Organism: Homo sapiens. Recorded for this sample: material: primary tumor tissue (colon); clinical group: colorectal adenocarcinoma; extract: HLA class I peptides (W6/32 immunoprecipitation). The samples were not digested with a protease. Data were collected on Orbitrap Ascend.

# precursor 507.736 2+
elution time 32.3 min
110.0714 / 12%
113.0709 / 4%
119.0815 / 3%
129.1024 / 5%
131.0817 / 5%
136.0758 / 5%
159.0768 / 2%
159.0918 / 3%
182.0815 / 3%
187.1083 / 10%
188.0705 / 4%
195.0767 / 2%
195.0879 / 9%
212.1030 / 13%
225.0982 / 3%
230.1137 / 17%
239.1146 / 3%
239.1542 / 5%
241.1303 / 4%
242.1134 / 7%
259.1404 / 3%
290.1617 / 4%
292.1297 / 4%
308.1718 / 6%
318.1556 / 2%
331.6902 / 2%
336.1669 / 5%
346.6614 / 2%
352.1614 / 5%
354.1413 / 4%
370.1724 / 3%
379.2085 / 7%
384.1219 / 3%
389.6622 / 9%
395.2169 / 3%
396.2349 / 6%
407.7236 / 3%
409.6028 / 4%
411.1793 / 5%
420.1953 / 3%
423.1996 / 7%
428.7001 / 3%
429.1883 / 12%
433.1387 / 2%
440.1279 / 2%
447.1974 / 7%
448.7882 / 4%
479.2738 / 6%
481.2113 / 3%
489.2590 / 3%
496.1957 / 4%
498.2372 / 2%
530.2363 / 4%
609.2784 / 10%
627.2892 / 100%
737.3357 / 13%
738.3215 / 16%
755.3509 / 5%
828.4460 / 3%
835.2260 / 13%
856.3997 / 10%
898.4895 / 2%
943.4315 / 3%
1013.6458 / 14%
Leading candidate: ASTQPTHSW
Estimated probability: 0.99
PTMs: none; Molecular formula: C44H63N13O15; Explained intensity: 60%; Cleavages seen: 7 of 8; Order taken from the database: S8-W9
Fragment assignments:
| m/z | ion |
|---|---|
| 110.07 | H immonium |
| 131.08 | a2+ |
| 159.08 | b2+ |
| 159.09 | W immonium |
| 212.10 | int(TQ-H2O) |
| 225.10 | int(HS) |
| 230.11 | int(TQ) |
| 239.11 | int(TH) |
| 242.11 | b3-H2O+ |
| 292.13 | y2+ |
| 318.16 | int(PTH-H2O) |
| 336.17 | int(PTH) |
| 370.17 | b4-H2O+ |
| 411.18 | y3-H2O+ |
| 423.20 | int(PTHS) |
| 428.70 | y7++ |
| 429.19 | y3+ |
| 530.24 | y4+ |
| 609.28 | y5-H2O+ |
| 627.29 | y5+ |
| 737.34 | y6-H2O+ |
| 738.32 | y6-NH3+ |
| 755.35 | y6+ |
| 856.40 | y7+ |
| 943.43 | y8+ |